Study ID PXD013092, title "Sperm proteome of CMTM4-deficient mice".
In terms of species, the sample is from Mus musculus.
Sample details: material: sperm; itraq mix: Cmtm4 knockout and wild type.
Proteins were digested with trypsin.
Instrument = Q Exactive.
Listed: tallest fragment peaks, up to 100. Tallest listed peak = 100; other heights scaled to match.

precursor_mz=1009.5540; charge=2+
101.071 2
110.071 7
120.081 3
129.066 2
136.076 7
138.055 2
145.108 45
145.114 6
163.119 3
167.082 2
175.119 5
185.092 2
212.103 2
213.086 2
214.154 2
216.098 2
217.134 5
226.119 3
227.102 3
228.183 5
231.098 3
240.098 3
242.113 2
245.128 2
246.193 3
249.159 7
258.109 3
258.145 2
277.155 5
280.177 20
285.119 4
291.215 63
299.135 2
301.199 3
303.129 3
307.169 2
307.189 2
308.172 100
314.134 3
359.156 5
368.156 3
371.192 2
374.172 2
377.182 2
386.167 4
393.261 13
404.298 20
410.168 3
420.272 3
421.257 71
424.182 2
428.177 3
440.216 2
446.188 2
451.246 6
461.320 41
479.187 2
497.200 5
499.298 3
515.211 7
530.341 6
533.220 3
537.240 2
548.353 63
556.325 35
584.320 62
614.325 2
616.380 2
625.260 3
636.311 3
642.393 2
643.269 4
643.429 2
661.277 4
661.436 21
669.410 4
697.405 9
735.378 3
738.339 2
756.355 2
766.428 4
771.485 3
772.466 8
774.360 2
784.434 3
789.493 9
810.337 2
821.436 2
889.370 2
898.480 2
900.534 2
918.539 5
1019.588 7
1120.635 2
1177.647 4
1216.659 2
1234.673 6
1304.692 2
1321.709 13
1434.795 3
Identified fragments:
101.071 → imm(Q)
136.076 → imm(Y)
145.108 → intact tag
213.086 → int(TE-H2O)
216.098 → int(GGT)
231.098 → int(TE)
240.098 → int(EQ-H2O)
249.159 → int(IY-CO)
258.109 → int(EQ)
258.145 → int(ISG)
277.155 → int(IY)
280.177 → a1
291.215 → y1
303.129 → int(SGGT)
308.172 → b1
359.156 → int(TEQ)
371.192 → int(EQI)
393.261 → a2
404.298 → y2
421.257 → b2
461.320 → y3
530.341 → y4-H2O
548.353 → y4
556.325 → a3
584.320 → b3
643.429 → y5-H2O
661.436 → y5
669.410 → a4
697.405 → b4
766.428 → b5-H2O
771.485 → y6-H2O
772.466 → y6-NH3
784.434 → b5
789.493 → y6
898.480 → b7
900.534 → y7-H2O
918.539 → y7
1019.588 → y8
1120.635 → y9
1177.647 → y10
1216.659 → y11-H2O
1234.673 → y11
1304.692 → y12-NH3
1321.709 → y12
1434.795 → y13
Best candidate: [iTRAQ4plex]-YIYISGGTTEQISGLK[iTRAQ4plex]
Est. probability: 0.99
Could also be: none
Modifications: an iTRAQ 4-plex tag on the N-terminus and an iTRAQ 4-plex tag on K16
Molecular formula: C86[13C]6H148N20[15N]2O28
Error: -2.0 ppm
Explained intensity: 81%
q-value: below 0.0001
Precursor neutral mass: 2017.093 Da